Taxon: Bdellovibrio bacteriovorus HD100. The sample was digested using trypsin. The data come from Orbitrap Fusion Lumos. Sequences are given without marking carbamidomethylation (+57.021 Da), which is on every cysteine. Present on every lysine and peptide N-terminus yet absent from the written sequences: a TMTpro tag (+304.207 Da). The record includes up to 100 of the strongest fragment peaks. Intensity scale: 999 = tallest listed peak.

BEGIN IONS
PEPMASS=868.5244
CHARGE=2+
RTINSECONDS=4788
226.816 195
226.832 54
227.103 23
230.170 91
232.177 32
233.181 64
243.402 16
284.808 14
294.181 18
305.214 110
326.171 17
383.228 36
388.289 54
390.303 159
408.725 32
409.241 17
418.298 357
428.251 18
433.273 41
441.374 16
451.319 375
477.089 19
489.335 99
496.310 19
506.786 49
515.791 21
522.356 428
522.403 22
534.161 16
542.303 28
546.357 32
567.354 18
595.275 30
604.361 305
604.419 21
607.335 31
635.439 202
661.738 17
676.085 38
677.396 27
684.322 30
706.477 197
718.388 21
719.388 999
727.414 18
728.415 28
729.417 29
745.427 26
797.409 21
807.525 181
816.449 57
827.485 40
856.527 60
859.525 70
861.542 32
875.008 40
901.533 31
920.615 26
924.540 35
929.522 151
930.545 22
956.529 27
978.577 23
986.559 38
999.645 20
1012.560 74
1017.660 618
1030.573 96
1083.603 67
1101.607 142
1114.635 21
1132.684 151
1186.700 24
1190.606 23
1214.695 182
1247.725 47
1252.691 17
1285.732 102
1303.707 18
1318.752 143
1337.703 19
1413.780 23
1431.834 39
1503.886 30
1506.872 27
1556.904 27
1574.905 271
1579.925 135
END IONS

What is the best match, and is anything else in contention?
IADDPLTAIAK 99%

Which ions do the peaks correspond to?
305.214: tag ion
326.171: internal DPL
383.228: internal PLTA
390.303: a1
418.298: b1
451.319: y1
489.335: b2
496.310: internal PLTAI
522.356: y2
567.354: internal PLTAIA
604.361: b3
635.439: y3
706.477: y4
719.388: b4
807.525: y5
816.449: b5
859.525: p-H2O++
901.533: a6
920.615: y6
929.522: b6
999.645: y7-H2O
1012.560: b7-H2O
1017.660: y7
1030.573: b7
1083.603: b8-H2O
1101.607: b8
1132.684: y8
1186.700: a9
1214.695: b9
1247.725: y9
1285.732: b10
1318.752: y10

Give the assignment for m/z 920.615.
m/z 920.615 = y6; the last 6 residues (LTAIAK), charge 1+.

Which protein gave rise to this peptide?
Cell shape-determining protein MreB (mreB, Q6MMA0), residues 318 to 328.